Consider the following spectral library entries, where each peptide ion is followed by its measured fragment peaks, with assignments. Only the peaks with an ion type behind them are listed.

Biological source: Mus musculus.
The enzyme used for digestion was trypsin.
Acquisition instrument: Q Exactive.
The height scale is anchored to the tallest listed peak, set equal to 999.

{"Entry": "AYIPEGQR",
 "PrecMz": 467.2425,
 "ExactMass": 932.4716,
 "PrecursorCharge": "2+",
 "moz": [101.071,102.056,136.076,175.119,207.113,235.108,293.651,360.201,489.241,586.294,699.381],
 "int": [90,80,230,130,440,559,370,90,50,999,110],
 "assignment": ["immonium Q","immonium E","immonium Y","y1","a2","b2","y5++","y3","y4","y5","y6"]}
Estimated confidence: 98%

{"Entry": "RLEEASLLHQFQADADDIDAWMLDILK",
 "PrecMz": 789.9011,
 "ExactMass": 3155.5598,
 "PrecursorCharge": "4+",
 "moz": [229.119,243.134,260.197,302.098,342.202,360.159,373.280,451.247,459.759,488.308,589.320,601.392,662.854,726.884,732.432,762.404,799.424,819.916,912.511,918.511,961.953,970.461,989.548,1049.580,1084.520,1104.570,1177.630],
 "int": [150,50,100,70,60,60,60,50,50,170,160,230,160,350,430,220,60,430,180,410,70,999,220,140,300,390,60],
 "assignment": ["internal DI","internal LE","y2","internal DAD","internal LDI","internal MLD","y3","y7-NH3++","y7++","y4","b10++","y5","b11++","b12++","y6","b13++","b7","b14++","b8","y7","b17-NH3++","b17++","y8","b9","b19++","y9","b10"]}
Estimated confidence: 99%